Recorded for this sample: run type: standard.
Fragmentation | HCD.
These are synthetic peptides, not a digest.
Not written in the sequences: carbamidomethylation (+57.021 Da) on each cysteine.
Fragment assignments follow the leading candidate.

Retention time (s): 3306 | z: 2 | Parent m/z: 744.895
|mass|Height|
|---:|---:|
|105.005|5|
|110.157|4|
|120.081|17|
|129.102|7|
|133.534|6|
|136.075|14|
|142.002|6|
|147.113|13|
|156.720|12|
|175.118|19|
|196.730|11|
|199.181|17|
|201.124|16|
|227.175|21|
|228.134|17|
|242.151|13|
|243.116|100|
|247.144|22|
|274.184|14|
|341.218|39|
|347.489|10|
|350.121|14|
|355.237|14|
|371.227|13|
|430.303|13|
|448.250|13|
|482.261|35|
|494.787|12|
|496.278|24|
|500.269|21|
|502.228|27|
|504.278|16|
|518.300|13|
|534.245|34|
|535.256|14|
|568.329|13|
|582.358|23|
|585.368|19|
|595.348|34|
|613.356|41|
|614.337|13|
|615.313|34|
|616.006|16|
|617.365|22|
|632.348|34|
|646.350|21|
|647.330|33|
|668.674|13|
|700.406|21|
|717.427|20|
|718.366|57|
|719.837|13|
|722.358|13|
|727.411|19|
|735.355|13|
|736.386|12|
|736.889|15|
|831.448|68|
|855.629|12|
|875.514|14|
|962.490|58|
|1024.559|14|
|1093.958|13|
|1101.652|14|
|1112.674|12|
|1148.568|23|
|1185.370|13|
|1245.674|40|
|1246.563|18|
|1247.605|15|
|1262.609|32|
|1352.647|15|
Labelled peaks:
ion	m/z
y1 +R	175.118
y4 +ACQ	534.245
y5 +L	647.330
y6 +A	718.366
y7 +L	831.448
y8 +M	962.490
y9 +W	1148.568
y10 +N	1262.609
b2 +LL	227.175
b3 +N	341.218
a2	199.181
prec-NH3++	736.386
prec-NH3++ iso1	736.889
Best hit: LLNWMLALACQR
Confidence: 99%
Formula: C66H109N19O16S2
Intensity explained: 28%
Bond coverage: 8 of 11
Residues the ladder does not order: A9-Q11